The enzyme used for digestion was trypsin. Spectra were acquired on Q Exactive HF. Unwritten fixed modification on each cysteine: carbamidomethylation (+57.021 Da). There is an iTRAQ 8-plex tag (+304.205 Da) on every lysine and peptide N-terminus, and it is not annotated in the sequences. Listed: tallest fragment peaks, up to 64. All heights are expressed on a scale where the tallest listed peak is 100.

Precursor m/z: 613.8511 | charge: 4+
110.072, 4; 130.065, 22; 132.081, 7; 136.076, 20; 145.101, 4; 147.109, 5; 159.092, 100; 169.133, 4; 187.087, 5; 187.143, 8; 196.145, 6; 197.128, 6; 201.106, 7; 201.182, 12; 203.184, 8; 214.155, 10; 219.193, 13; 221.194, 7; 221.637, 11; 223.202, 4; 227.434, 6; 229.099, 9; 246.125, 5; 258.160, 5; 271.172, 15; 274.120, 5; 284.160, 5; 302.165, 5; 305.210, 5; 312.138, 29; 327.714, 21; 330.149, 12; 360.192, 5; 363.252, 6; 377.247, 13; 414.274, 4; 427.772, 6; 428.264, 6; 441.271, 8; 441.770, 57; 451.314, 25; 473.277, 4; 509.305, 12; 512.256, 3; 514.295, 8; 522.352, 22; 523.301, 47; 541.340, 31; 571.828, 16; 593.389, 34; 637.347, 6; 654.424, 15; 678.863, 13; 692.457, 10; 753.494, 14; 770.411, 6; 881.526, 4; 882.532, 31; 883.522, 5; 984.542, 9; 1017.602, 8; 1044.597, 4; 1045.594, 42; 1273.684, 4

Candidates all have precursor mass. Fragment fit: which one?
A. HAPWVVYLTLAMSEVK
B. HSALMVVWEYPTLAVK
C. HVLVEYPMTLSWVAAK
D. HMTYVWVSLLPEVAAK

C

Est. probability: 99%
Marked peaks: 159.092 W immonium, 441.770 b5++, 523.301 b6++, 1045.594 b6+, 593.389 y3+, 541.340 b2+, 882.532 b5+, 312.138 internal PMT-H2O, 451.314 y1+, 522.352 y2+, 327.714 b3++, 136.076 Y immonium, 571.828 b7++, 271.172 b2++, 654.424 b3+, 753.494 b4+, 377.247 b4++, 678.863 b9-H2O++, 330.149 internal PMT, 221.637 b1++, 692.457 y4+, 229.099 internal PM, 1017.602 a6+, 514.295 b6-H2O++, 441.271 internal VLVE, 201.106 internal PM-CO, 637.347 b8++, 305.210 intact tag, 246.125 internal SW-CO, 274.120 internal SW, 1273.684 b8+, 110.072 H immonium, 414.274 a1+